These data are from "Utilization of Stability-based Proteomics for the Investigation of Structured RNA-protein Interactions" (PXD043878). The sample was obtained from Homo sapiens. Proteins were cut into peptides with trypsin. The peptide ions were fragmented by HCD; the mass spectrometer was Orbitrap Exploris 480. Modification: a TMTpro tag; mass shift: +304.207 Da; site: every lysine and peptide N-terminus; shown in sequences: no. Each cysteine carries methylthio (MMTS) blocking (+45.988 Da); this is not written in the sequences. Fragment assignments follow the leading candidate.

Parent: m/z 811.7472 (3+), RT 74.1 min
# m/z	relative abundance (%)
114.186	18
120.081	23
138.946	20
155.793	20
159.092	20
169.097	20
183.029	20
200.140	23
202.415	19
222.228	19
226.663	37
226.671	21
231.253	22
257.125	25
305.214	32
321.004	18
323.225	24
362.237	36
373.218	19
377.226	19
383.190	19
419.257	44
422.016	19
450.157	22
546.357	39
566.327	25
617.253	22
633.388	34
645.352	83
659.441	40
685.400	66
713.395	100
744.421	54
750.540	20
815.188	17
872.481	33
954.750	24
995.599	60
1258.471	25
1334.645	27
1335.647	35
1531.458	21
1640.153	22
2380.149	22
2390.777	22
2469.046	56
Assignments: 120.081 [Imm-F] | 159.092 [Imm-W] | 305.214 [whole tag] | 362.237 [b1] | 383.190 [int. GPEV] | 419.257 [b2] | 645.352 [b4] | 744.421 [b5] | 872.481 [b6] | 1334.645 [y11] | 1335.647 [y11 isotope]
Hits:
  GGPEVQQVPAGERPLWFIC - 90%
Modifications: only the fixed ones; Formula: C104[13C]7H170N26[15N]2O29S2; Monoisotopic mass: 2432.2305 Da; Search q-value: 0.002; Protein: Fatty acid synthase (FASN, P49327); Termini: one end was not made by the enzyme; Order taken from the database: P3-E4, Q7-V8, P9-C19